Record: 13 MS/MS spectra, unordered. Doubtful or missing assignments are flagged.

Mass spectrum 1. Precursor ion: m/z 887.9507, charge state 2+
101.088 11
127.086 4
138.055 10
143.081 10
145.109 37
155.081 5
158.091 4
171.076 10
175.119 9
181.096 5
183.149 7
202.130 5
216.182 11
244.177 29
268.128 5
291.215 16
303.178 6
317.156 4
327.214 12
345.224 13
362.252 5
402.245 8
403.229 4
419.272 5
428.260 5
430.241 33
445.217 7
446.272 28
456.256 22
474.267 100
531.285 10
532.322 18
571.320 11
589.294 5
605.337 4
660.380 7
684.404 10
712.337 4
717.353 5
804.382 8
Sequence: [+144.1021]-VTEPISAESGEQVER [0.99]
Molecular formula: C71[13C]3H123N20[15N]O29
Share of listed intensity explained: 61%
From protein: Apolipoprotein L1 (APOL1, O14791)
Residues: 306-320
Peaks accounted for: {"cleaved tag": 145.109, "y1-17": 158.091, "y1": 175.119, "a1": 216.182, "b1": 244.177, "b2-18": 327.214, "b2": 345.224, "y3": 403.229, "a3": 446.272, "b3-18": 456.256, "b3": 474.267, "y4": 531.285, "b4": 571.320, "b5": 684.404, "y6": 717.353, "y7": 804.382}

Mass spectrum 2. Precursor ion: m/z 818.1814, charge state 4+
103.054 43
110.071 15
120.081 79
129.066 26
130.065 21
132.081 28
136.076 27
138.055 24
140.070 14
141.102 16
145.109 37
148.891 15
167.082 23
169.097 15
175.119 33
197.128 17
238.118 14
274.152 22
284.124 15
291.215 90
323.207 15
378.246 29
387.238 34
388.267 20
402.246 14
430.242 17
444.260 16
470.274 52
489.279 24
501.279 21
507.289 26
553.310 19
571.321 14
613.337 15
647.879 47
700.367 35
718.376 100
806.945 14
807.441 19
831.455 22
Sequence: [+144.1021]-ELTTEIDNNIEQISSYK[+144.1021]SEITELRR [0.90]
Molecular formula: C134[13C]6H233N37[15N]2O50
Share of listed intensity explained: 38%
From protein: Keratin, type I cytoskeletal 10 (KRT10, P13645)
Residues: 346-370
Peaks accounted for: {"Y immonium": 136.076, "cleaved tag": 145.109, "y1": 175.119, "b1": 274.152, "b2": 387.238, "b3-18": 470.274, "internal K[+144.1021]SE": 489.279, "b4-18": 571.321, "b5-18": 700.367, "b5": 718.376, "y12^2+": 806.945, "y12^2+ iso1": 807.441, "b6": 831.455}

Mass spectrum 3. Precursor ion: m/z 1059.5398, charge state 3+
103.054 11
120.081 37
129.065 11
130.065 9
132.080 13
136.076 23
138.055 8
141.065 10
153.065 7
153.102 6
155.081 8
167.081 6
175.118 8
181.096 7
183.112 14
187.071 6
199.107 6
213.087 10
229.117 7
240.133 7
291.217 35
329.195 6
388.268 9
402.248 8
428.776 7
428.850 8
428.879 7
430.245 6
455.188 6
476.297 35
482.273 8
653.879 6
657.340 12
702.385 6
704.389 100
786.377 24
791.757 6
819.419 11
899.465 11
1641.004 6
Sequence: [+144.1021]-TTYFEIFTAGAGTGEVEVVIQDPMGQK[+144.1021] [0.90]
Molecular formula: C137[13C]6H222N32[15N]2O45S
Share of listed intensity explained: 65%
From protein: Filamin-A (FLNA, P21333)
Residues: 401-427
Peaks accounted for: {"F immonium": 120.081, "internal AG": 129.065, "Y immonium": 136.076, "internal GE": 187.071, "internal DP": 213.087, "internal EV": 229.117, "y1": 291.217, "b2-18": 329.195, "y2-17": 402.248, "y3": 476.297, "a3": 482.273, "b4": 657.340, "y5": 704.389, "b5": 786.377, "y6": 819.419, "b6": 899.465}

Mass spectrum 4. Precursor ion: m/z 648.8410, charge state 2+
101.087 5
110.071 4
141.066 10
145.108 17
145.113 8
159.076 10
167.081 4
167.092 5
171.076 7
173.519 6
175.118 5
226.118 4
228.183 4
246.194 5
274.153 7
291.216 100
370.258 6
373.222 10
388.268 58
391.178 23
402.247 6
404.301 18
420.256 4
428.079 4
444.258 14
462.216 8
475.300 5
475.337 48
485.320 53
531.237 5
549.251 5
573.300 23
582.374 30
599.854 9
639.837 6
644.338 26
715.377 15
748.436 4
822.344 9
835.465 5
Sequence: [+144.1021]-MDASTGDAIK[+144.1021] [0.99]
Molecular formula: C48[13C]6H93N13[15N]2O19S
Share of listed intensity explained: 39%
From protein: Fermitin family homolog 2 (FERMT2, Q96AC1)
Residues: 596-605
Peaks accounted for: {"y1": 291.216, "b2": 391.178, "y2": 404.301, "b3": 462.216, "y3": 475.337, "b4-18": 531.237, "b4": 549.251, "parent-18^2+": 639.837, "y6": 748.436, "b7": 822.344, "y7": 835.465}

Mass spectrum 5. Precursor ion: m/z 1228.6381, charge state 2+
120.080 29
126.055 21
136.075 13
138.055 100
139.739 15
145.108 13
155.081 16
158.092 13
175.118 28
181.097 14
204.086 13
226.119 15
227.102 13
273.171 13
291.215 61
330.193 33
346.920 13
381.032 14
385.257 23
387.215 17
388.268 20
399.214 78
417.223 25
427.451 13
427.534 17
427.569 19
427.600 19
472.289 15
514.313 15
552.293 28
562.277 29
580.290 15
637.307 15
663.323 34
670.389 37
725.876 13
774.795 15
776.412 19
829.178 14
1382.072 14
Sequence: [+144.1021]-GAGSYTIM[+15.9949]VLFADQATPTSPIR [0.90]
Molecular formula: C106[13C]3H174N27[15N]O34S
Share of listed intensity explained: 47%
From protein: Filamin-A (FLNA, P21333)
Residues: 842-863
Peaks accounted for: {"F immonium": 120.080, "Y immonium": 136.075, "y1-17": 158.092, "y1": 175.118, "b2": 273.171, "b3": 330.193, "y3": 385.257, "b4-18": 399.214, "b4": 417.223, "y4": 472.289, "a5": 552.293, "b5-18": 562.277, "b5": 580.290, "b6-18": 663.323, "y6": 670.389, "b7-18": 776.412}

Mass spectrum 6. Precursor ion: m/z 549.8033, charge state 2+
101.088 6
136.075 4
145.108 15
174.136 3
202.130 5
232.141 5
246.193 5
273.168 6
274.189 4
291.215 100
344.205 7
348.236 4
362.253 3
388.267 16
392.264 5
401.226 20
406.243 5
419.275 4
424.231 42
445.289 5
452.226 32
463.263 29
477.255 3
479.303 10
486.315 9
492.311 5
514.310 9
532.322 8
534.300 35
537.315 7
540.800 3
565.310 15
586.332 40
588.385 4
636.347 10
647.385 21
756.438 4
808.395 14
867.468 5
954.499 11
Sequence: [+144.1021]-SGYLAGDK[+144.1021] [0.99]
Molecular formula: C43[13C]6H79N11[15N]2O15
Share of listed intensity explained: 64%
From protein: Moesin (MSN, P26038)
Residues: 144-151
Peaks accounted for: {"Y immonium": 136.075, "cleaved tag": 145.108, "b1": 232.141, "y1-17": 274.189, "y1": 291.215, "y2": 406.243, "a3": 424.231, "b3": 452.226, "y3": 463.263, "y4": 534.300, "a4": 537.315, "parent-18^2+": 540.800, "b4": 565.310, "b5": 636.347, "y5": 647.385, "b7": 808.395, "y7": 867.468}

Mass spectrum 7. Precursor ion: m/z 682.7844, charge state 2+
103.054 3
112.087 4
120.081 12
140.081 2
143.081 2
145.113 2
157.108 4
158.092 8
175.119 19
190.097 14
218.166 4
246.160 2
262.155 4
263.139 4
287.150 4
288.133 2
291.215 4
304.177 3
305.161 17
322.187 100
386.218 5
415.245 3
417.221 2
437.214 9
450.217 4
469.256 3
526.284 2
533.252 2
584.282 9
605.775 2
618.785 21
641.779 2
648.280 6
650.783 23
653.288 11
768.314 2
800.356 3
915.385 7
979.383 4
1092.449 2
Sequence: [+144.1021]-TGM[+15.9949]M[+15.9949]DTDDFR [0.99]
Molecular formula: C51[13C]3H85N14[15N]O22S2
Share of listed intensity explained: 70%
Peaks accounted for: {"R-17 immonium": 112.087, "F immonium": 120.081, "y1-18": 157.108, "y1-17": 158.092, "y1": 175.119, "b1": 246.160, "y2-18": 304.177, "y2-17": 305.161, "y2": 322.187, "b3-64": 386.218, "y3": 437.214, "b3": 450.217, "b4-64": 533.252, "b5-64": 648.280, "parent-64^2+": 650.783, "y5": 653.288, "y6": 768.314, "b8-64": 979.383}

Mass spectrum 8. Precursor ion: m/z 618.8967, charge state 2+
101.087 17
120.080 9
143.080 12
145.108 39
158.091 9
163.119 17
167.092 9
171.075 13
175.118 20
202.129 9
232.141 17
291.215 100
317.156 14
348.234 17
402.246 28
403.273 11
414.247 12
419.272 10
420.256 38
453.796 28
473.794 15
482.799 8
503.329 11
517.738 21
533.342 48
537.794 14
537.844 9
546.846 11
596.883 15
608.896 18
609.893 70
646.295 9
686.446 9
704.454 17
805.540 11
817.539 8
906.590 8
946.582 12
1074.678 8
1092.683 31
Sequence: [+144.1021]-SVTK[+144.1021]LEK[+144.1021] [0.99]
Molecular formula: C47[13C]9H101N12[15N]3O15
Share of listed intensity explained: 61%
From protein: Tropomyosin alpha-1 chain (TPM1, P09493)
Residues: 245-251
Peaks accounted for: {"cleaved tag": 145.108, "b1": 232.141, "y1": 291.215, "y2-18": 402.246, "y4^2+": 403.273, "b3-18": 414.247, "y2": 420.256, "y5^2+": 453.796, "b6^2+": 473.794, "y6^2+": 503.329, "y3": 533.342, "parent-18^2+": 609.893, "b4-18": 686.446, "b4": 704.454, "y4": 805.540, "b5": 817.539, "y5": 906.590, "b6": 946.582}

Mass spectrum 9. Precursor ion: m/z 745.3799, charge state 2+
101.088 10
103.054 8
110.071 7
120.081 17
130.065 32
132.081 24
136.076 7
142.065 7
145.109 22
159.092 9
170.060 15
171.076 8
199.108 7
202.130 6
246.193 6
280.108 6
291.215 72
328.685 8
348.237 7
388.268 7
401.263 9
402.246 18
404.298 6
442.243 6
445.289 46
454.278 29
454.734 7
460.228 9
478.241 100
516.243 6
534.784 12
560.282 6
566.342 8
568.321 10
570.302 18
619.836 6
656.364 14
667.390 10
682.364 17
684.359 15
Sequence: [+144.1021]-EWFSETFQK[+144.1021] [0.99]
Molecular formula: C65[13C]6H100N14[15N]2O19
Share of listed intensity explained: 28%
From protein: Apolipoprotein C-I (APOC1, P02654)
Residues: 66-74
Peaks accounted for: {"F immonium": 120.081, "cleaved tag": 145.109, "W immonium": 159.092, "y1": 291.215, "y2-18": 401.263, "y2-17": 402.246, "b2": 460.228, "y3": 566.342, "y4": 667.390}

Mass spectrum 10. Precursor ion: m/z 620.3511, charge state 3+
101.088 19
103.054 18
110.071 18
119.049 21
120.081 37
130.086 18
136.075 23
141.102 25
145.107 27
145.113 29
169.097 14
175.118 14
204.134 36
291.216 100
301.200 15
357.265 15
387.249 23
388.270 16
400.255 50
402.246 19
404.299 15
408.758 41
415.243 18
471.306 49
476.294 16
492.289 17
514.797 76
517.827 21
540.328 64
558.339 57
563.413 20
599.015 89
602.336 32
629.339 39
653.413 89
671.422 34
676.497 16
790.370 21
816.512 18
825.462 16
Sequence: [+144.1021]-TTAENEFVM[+15.9949]LK[+144.1021]K[+144.1021] [0.90]
Molecular formula: C74[13C]9H139N18[15N]3O24S
Share of listed intensity explained: 22%
From protein: Keratin, type II cytoskeletal 5 (KRT5, P13647)
Residues: 266-277
Peaks accounted for: {"F immonium": 120.081, "y1": 291.216, "y2": 563.413, "parent-64^3+": 599.015, "y3": 676.497, "b6": 790.370}

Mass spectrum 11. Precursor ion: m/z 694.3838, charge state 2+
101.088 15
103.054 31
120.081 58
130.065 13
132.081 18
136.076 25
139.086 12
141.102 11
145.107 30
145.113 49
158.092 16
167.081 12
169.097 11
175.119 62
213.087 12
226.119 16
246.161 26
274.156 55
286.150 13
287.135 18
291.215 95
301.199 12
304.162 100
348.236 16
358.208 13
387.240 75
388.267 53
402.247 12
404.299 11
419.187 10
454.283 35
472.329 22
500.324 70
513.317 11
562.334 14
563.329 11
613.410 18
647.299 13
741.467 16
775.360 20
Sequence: [+144.1021]-EILLQVEDER [0.99]
Molecular formula: C57[13C]3H102N15[15N]O21
Share of listed intensity explained: 47%
From protein: Myosin-11 (MYH11, P35749)
Residues: 1853-1862
Peaks accounted for: {"y1-17": 158.092, "y1": 175.119, "a1": 246.161, "b1": 274.156, "y2-18": 286.150, "y2-17": 287.135, "y2": 304.162, "b2": 387.240, "y3": 419.187, "a3": 472.329, "b3": 500.324, "b4": 613.410, "y5": 647.299, "b5": 741.467, "y6": 775.360}

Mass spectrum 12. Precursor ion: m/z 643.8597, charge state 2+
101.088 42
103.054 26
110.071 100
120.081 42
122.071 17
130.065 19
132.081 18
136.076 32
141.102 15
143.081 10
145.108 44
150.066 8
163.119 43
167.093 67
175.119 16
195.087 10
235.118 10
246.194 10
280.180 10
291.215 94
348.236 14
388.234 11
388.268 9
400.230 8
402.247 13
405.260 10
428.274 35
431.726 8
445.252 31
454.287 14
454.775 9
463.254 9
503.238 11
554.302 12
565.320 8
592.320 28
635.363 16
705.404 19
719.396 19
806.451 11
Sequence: [+144.1021]-IFYGSFHK[+144.1021] [0.50]; else [+144.1021]-LFYGSFHK[+144.1021] [0.50]
Peaks accounted for (best match): {"H immonium": 110.071, "F immonium": 120.081, "Y immonium": 136.076, "cleaved tag": 145.108, "y1": 291.215, "b2": 405.260, "y2": 428.274, "y5": 719.396}

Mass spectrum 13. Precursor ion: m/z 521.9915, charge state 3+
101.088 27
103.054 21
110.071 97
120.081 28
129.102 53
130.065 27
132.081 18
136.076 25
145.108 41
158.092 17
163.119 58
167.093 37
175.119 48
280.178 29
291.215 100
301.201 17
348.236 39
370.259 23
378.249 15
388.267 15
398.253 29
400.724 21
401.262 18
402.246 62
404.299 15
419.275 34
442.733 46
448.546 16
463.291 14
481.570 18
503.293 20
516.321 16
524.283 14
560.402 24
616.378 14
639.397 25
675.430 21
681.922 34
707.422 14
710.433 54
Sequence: [+144.1021]-GPVLQLHDLK[+144.1021]R [0.99]
Molecular formula: C65[13C]6H122N20[15N]2O17
Share of listed intensity explained: 31%
From protein: Cell surface glycoprotein MUC18 (MCAM, P43121)
Residues: 389-399
Peaks accounted for: {"H immonium": 110.071, "cleaved tag": 145.108, "y1-17": 158.092, "y1": 175.119, "a3": 370.259, "b3": 398.253, "y6^2+": 463.291, "parent-17^3+": 516.321, "y3": 560.402, "b5": 639.397, "y4": 675.430, "y10^2+": 681.922}

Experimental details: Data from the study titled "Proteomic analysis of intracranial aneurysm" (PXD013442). Sample organism: Homo sapiens. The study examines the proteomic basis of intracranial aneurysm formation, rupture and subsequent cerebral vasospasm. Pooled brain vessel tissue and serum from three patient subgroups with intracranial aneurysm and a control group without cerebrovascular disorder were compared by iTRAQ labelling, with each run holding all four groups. Conditions of this sample: material: brain vessel tissue; groups in itraq mix: control and three intracranial aneurysm subgroups (pooled). Protein digestion was performed with trypsin. MS2 spectra: HCD, acquired on LTQ Orbitrap.